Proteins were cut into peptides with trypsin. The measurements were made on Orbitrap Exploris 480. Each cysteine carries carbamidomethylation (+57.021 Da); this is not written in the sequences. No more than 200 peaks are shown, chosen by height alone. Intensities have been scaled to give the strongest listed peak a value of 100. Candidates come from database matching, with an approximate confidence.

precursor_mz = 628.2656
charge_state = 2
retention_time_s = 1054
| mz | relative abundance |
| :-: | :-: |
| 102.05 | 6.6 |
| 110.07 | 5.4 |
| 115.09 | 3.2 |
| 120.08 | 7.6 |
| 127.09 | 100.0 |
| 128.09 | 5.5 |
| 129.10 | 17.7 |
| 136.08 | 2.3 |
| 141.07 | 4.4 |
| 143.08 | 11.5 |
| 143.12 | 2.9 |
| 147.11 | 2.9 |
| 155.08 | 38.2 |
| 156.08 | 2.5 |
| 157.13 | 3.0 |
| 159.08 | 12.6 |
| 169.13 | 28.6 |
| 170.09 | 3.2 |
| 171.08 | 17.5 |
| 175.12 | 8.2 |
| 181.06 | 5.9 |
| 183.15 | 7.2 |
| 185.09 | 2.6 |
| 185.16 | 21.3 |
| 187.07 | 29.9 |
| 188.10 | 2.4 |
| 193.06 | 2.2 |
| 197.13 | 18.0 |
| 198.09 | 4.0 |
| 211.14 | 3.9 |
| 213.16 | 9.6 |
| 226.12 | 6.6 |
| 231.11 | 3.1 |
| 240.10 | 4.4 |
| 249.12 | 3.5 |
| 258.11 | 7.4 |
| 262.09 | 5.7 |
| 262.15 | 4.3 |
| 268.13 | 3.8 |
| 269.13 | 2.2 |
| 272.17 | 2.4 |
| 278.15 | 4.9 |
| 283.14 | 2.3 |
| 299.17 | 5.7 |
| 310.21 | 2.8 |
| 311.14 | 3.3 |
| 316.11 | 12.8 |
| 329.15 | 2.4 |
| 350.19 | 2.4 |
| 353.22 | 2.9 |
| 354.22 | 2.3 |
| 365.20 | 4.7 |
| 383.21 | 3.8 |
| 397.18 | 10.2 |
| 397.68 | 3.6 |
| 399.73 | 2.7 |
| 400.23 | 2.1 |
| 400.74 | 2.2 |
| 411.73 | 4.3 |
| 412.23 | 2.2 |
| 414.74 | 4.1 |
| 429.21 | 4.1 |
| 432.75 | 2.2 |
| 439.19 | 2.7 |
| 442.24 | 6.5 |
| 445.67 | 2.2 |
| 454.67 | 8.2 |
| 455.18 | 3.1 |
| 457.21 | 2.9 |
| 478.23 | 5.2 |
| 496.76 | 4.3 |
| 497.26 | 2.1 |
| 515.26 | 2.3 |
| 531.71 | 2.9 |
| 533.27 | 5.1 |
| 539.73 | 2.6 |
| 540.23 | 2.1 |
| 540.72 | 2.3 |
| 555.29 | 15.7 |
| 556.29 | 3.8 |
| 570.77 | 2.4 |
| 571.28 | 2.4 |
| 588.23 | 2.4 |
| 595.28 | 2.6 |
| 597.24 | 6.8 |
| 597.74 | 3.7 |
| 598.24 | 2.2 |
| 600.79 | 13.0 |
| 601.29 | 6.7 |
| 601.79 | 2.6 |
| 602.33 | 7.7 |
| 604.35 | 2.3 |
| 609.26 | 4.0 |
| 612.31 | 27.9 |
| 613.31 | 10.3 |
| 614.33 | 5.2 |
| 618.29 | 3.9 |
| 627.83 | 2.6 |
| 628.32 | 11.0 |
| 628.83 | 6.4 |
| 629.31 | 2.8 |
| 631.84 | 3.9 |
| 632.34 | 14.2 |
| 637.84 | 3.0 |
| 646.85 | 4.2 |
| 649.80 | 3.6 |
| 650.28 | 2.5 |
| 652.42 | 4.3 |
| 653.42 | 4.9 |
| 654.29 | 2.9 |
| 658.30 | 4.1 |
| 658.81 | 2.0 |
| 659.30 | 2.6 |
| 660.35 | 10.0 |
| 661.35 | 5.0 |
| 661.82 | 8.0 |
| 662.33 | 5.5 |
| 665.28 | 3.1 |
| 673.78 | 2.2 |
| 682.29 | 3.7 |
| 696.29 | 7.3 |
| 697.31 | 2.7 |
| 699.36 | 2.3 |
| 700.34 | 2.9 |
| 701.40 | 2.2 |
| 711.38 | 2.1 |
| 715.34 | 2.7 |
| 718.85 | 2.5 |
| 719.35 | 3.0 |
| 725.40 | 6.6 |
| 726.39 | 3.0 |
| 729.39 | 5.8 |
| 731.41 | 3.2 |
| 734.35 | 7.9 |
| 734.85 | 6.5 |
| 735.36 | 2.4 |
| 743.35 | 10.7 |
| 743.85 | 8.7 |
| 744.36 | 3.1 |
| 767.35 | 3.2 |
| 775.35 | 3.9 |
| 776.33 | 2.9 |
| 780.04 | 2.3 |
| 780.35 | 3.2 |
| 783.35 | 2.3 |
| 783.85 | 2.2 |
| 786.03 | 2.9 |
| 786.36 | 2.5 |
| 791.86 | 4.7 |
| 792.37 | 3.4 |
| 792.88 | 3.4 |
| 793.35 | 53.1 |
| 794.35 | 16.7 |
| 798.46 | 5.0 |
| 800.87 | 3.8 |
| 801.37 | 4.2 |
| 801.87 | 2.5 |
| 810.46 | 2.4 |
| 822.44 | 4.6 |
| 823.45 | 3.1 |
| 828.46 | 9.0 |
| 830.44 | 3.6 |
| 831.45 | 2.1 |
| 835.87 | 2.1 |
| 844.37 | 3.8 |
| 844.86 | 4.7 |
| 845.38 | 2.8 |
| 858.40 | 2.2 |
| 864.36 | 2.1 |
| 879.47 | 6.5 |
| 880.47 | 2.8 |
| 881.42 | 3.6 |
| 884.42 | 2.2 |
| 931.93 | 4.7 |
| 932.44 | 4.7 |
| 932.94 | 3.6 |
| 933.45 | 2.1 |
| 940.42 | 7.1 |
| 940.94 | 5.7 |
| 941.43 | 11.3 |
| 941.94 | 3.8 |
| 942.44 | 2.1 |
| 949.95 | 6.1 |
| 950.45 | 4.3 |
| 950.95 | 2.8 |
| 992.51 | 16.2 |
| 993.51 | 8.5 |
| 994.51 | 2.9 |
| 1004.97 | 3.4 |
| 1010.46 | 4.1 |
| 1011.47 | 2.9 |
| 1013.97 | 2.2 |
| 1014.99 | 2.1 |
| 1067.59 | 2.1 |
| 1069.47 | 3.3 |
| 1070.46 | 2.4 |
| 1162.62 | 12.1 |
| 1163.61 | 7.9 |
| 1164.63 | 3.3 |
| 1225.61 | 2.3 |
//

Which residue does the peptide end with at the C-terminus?
R, arginine.

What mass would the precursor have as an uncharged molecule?
1254.517 Da; that is (m/z − 1.00728) times 2.

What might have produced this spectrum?
GEEFPSMSESR
Est. probability: 99%
Other possibilities: nothing close

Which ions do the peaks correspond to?
102.05	immonium E
120.08	immonium F
159.08	a2+
175.12	y1+
187.07	b2+
262.15	y2+
316.11	b3+
397.18	y7++
397.68	y7++ M+1
478.23	y4+
609.26	y5+
696.29	y6+
775.35	y7-H2O+
776.33	y7-NH3+
793.35	y7+
794.35	y7+ M+1
940.42	y8+
1069.47	y9+
1070.46	y9+ M+1

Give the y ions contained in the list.
y1, y2, y4, y5, y6, y7, y8 and y9.

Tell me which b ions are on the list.
b2 and b3.

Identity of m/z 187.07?
The peak at m/z 187.07 is b2+: the first 2 residues (GE), charge 1+.